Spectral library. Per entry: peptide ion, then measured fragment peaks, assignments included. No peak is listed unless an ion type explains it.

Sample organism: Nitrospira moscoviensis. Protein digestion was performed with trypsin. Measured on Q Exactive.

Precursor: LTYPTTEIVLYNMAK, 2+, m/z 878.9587
pic 129.102 intensité 11.1 <y1-H2O>
pic 130.086 intensité 5.7 <y1-NH3>
pic 136.075 intensité 100.0 <Imm-Y>
pic 147.112 intensité 7.7 <y1>
pic 171.112 intensité 15.5 <int(PT-CO)>
pic 181.096 intensité 5.9 <int(PT-H2O)>
pic 187.143 intensité 10.4 <a2>
pic 197.127 intensité 15.6 <b2-H2O>
pic 199.107 intensité 10.6 <int(PT)>
pic 200.138 intensité 4.3 <y2-H2O>
pic 201.123 intensité 2.9 <y2-NH3>
pic 215.138 intensité 10.8 <b2>
pic 218.149 intensité 6.8 <y2>
pic 231.096 intensité 3.9 <int(TE)>
pic 233.127 intensité 4.3 <int(YP-CO)>
pic 261.123 intensité 3.0 <int(YP)>
pic 278.112 intensité 4.8 <int(YN)>
pic 317.125 intensité 2.6 <int(NMA)>
pic 344.180 intensité 4.0 <int(TEI)>
pic 349.188 intensité 6.4 <y3>
pic 360.191 intensité 8.0 <b3-H2O>
pic 391.197 intensité 2.6 <int(LYN)>
pic 429.196 intensité 18.7 <int(PTTE)>
pic 446.204 intensité 3.3 <y4-NH3>
pic 463.230 intensité 12.1 <y4>
pic 542.280 intensité 12.1 <int(PTTEI)>
pic 626.293 intensité 17.1 <y5>
pic 641.348 intensité 10.7 <int(PTTEIV)>
pic 690.359 intensité 3.6 <y12++>
pic 739.378 intensité 19.4 <y6>
pic 838.445 intensité 21.2 <y7>
pic 951.528 intensité 12.2 <y8>
pic 1080.575 intensité 7.6 <y9>
pic 1181.615 intensité 12.2 <y10>
pic 1282.669 intensité 9.0 <y11>
pic 1379.718 intensité 16.5 <y12>
Match probability: 99%